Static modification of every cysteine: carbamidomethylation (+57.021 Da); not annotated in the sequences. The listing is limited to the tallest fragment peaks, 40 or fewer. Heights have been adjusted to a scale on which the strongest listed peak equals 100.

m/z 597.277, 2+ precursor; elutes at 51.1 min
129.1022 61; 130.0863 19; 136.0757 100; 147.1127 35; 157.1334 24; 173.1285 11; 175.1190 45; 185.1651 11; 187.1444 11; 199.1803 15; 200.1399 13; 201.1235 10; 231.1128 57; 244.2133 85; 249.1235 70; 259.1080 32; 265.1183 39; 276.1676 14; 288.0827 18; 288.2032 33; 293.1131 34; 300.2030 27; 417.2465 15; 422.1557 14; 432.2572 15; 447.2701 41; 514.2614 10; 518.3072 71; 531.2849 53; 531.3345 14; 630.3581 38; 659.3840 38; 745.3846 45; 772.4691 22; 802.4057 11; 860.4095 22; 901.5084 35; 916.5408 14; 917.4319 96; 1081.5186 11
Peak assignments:
- y8, 917.4319
- a2, 249.1235
- y4, 531.2849
- y1, 175.1190
- y6, 745.3846
- y5, 630.3581
- y2, 288.2032
- b2-H2O, 259.1080
- y7, 860.4095
- int. GDD, 288.0827
- y3, 417.2465
- y4-NH3, 514.2614
Call: EFGDDVNELR, 99%
Modified residues: none | Molecular formula: C50H76N14O20 | Calculated monoisotopic mass: 1192.5360 Da | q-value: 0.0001 | Organism: Entamoeba histolytica | Order not fixed by the main ion series: E1-F2

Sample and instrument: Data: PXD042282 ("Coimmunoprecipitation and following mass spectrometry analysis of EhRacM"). The material is from Entamoeba histolytica HM-1:IMSS. Sample conditions: strain: HM-1:IMSS; material: trophozoites; genotype: HA-EhRacM overexpression; treatment: DSP crosslinking; medium: BIS medium; extract: anti-HA co-immunoprecipitation eluate. The proteins underwent trypsin digestion. Instrument for these spectra: Orbitrap Fusion Lumos.